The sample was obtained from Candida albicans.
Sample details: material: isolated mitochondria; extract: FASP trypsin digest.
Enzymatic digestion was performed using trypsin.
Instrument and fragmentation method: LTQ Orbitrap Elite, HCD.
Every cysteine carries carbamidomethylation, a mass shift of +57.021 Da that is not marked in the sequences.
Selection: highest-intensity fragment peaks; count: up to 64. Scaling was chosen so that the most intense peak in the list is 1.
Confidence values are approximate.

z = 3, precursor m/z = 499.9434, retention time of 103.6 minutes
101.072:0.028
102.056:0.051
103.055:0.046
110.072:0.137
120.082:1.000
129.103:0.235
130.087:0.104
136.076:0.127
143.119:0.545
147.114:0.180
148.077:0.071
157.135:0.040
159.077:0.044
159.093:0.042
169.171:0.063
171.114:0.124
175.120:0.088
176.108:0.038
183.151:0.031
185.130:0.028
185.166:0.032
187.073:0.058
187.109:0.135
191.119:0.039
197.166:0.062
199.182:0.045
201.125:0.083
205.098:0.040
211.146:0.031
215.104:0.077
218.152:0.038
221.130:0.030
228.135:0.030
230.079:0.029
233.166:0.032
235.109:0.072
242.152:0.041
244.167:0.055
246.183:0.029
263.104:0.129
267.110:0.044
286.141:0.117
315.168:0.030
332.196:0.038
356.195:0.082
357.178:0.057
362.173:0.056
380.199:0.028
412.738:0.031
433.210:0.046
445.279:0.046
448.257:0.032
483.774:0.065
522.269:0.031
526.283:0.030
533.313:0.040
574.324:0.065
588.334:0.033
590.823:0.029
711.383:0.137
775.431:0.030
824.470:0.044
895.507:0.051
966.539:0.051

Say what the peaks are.
immonium E 102.06
immonium H 110.07
immonium F 120.08
y1-H2O 129.10
y1-NH3 130.09
a2 143.12
y1 147.11
AI-CO internal 157.14
b2 171.11
AI internal 185.13
DV-CO internal 187.11
y2-NH3 201.13
DV internal 215.10
y2 218.15
IN internal 228.14
FD-CO internal 235.11
VAA internal 242.15
FD internal 263.10
HE internal 267.11
DVA internal 286.14
y3-NH3 315.17
y3 332.20
y6++ 356.20
EIN internal 357.18
FDV internal 362.17
y7++ 412.74
b4 433.21
y4 445.28
y8++ 448.26
y9++ 483.77
y10++ 533.31
y5 574.32
y11++ 590.82
y6 711.38
y7 824.47
y8 895.51
y9 966.54

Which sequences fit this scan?
GLFDVAAIHEINAK
Certainty: 0.99

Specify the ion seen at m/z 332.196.
The m/z 332.196 peak is y3, meaning the last 3 residues (NAK), charge 1+.

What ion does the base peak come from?
What appears at m/z 120.082 is immonium F, namely the immonium ion of phenylalanine.

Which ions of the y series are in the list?
y1, y2, y3, y4, y5, y6, y7, y8, y9, y10 and y11.